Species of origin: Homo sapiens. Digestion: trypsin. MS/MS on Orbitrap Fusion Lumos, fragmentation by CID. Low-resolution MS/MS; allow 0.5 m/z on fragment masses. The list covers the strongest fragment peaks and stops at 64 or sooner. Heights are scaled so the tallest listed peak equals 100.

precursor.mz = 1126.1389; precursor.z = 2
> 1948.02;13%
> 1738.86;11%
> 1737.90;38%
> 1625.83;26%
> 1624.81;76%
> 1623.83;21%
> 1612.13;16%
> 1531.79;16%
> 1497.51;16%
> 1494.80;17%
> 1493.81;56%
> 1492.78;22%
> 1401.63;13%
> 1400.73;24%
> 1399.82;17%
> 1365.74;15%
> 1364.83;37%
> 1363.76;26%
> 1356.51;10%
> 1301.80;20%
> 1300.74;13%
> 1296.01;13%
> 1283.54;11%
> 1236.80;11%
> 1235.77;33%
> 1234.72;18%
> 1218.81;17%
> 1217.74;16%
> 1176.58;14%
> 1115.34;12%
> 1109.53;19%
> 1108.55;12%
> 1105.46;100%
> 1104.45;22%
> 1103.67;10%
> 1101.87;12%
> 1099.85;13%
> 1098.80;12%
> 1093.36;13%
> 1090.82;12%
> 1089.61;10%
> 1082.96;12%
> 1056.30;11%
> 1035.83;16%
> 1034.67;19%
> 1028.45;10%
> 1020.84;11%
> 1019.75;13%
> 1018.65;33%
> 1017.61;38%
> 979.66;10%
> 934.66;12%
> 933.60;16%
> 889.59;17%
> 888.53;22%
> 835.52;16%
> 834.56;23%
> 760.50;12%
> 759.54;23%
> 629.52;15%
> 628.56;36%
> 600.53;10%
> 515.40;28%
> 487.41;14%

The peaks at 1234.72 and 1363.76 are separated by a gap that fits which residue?
With a residue mass of 129.04, glutamate (E) matches the gap of 129.04.

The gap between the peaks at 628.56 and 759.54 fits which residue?
A residue mass of 131.04, that of methionine (M), matches the observed gap of 130.98.

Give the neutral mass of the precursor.
Neutral mass: 2250.263 Da; formula: (m/z − 1.00728) × 2.

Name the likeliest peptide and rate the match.
[TMTpro]-PLLMEEISTVLQYVVGR
Confidence: 0.99

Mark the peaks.
834.56 y7, 933.60 y8, 1034.67 y9, 1234.72 y11, 1363.76 y12, 1492.78 y13, 1623.83 y14, 515.40 b2, 628.56 b3, 759.54 b4, 888.53 b5, 1017.61 b6, 1217.74 b8, 1103.67 y10-H2O, 1300.74 b9-H2O, 1399.82 b10-H2O, 487.41 a2, 600.53 a3, 629.52 b3 isotope, 760.50 b4 isotope, 835.52 y7 isotope, 934.66 y8 isotope

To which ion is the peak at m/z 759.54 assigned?
Identity of m/z 759.54: b4 - the first 4 residues (PLLM), charge 1+.

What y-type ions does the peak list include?
y7, y8, y9, y11, y12, y13 and y14.

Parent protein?
Nuclear pore complex protein Nup205 (NUP205, Q92621), residues 1253 to 1269.

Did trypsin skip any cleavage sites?
The peptide contains none.